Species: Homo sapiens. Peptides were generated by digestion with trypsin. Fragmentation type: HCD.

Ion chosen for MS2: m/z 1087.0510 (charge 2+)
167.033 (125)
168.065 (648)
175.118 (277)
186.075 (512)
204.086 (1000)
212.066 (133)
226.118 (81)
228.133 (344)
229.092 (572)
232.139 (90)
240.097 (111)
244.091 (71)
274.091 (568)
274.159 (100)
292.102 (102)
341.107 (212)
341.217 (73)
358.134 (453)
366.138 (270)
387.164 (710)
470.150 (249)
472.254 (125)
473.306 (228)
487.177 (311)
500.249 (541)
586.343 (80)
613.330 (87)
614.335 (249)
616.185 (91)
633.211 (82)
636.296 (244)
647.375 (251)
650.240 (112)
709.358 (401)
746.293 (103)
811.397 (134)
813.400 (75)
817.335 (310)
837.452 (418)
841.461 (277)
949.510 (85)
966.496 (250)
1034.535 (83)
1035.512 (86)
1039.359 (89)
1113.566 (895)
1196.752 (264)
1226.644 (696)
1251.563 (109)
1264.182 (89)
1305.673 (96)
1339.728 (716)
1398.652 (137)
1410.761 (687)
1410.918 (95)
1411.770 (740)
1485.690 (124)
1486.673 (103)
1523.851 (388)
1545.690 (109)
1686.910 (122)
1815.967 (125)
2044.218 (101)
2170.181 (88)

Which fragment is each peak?
175.118: y1, 232.139: y2, 709.358: y7, 837.452: y8, 966.496: y9, 1113.566: y10, 1226.644: y11, 1339.728: y12, 1410.761: y13, 1523.851: y14, 1686.910: y15, 1815.967: y16, 229.092: b2, 358.134: b3, 487.177: b4, 650.240: b5, 212.066: b2-NH3, 341.107: b3-NH3, 470.150: b4-NH3, 633.211: b5-NH3, 746.293: b6-NH3, 817.335: b7-NH3, 244.091: int(NE), 1411.770: y13 13C

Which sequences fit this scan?
  NNEEYLALIFEKGGSYLGR - 99%

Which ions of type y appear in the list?
y1, y2, y7, y8, y9, y10, y11, y12, y13, y14, y15 and y16.

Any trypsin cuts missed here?
Missed cleavage count: 1; located after K12.

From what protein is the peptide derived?
Sulfhydryl oxidase 1 (QSOX1, O00391), residues 183 to 201.

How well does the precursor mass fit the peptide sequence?
With a calculated m/z of 1087.0498, the error comes to +1.1 ppm.